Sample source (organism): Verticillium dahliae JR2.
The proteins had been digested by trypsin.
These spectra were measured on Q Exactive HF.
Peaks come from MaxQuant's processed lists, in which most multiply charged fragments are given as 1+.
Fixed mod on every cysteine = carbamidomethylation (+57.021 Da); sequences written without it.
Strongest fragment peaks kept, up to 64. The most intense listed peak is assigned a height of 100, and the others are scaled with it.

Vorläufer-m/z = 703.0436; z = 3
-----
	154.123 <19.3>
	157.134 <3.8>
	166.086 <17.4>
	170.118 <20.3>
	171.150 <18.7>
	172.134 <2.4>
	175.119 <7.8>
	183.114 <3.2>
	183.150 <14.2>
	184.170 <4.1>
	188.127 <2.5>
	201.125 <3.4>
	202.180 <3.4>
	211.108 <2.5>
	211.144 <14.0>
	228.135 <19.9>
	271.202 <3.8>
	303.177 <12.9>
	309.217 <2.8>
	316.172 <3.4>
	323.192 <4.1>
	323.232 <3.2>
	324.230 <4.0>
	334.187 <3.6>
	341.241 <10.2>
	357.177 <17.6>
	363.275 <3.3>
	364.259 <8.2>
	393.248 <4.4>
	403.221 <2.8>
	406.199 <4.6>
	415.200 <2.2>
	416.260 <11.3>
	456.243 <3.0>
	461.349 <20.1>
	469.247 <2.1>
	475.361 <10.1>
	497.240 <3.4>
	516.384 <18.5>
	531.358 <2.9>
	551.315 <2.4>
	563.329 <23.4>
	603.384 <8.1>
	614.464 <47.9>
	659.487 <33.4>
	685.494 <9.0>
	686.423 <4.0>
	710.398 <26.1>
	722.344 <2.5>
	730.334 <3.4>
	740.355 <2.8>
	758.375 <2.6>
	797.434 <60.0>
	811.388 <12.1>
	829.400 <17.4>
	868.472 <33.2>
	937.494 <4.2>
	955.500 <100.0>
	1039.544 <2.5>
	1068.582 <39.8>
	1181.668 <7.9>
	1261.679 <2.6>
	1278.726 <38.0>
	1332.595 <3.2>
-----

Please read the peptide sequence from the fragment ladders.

Precursor m/z 703.0436 at 3+ works out to 2106.109 Da neutral mass.

y series from the C-terminal end, starting value H2O + H+ (19.018):
y1 175.119: +156.101 = R
y? 303.177: +128.058 = maybe Q, or A + G; order not shown
y? 416.260: +113.083 = L/I
y? 563.329: +147.069 = F
y? 710.398: +147.069 = F
y? 797.434: +87.036 = S
y? 868.472: +71.038 = A
y? 955.500: +87.028 = S
y? 1068.582: +113.082 = L/I
y? 1181.668: +113.086 = L/I
y? 1278.726: +97.058 = P
From the last y ion up to MH+: 828.39 = an unassigned stretch

The b ladder begins at 1.007 (a proton) and is read from the N-terminus:
b2 228.135: +227.128 = maybe A + R, or L/I + N, or Q + V; order not shown
b3 357.177: +129.042 = E
b4 456.243: +99.066 = V
b? 758.375: +302.132 = an unassigned stretch
b? 829.400: +71.025 = A
b? 1039.544: +210.144 = maybe L/I + P; order not shown

So far the sequence reads <gap 227.128>EV<gap 302.132>APLLSASFFL<gap 128.058>R, with masses in place of the unread parts. L = Leu or Ile.

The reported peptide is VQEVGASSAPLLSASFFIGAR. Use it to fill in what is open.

The gap of 227.128 is VQ, calculated 227.127.
The gap of 302.132 is GASS, calculated 302.123.
The gap of 128.058 is GA, calculated 128.059.
Calculated mass 2106.111 Da; observed 2106.109 Da.

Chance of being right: 0.99
Annotated peaks: 955.500 y9; 797.434 y7; 1068.582 y10; 1278.726 y12; 868.472 y8; 710.398 y6; 563.329 y5; 228.135 b2; 357.177 b3; 829.400 b9; 183.150 internal PL-CO; 211.144 internal PL; 303.177 y3; 811.388 b9-H2O; 416.260 y4; 1181.668 y11; 175.119 y1; 937.494 y9-H2O; 324.230 internal PLL; 201.125 internal LS; 183.114 internal LS-H2O; 456.243 b4; 740.355 b8-H2O; 1261.679 y12-NH3; 758.375 b8; 211.108 b2-NH3; 1039.544 b11; 469.247 y9-H2O++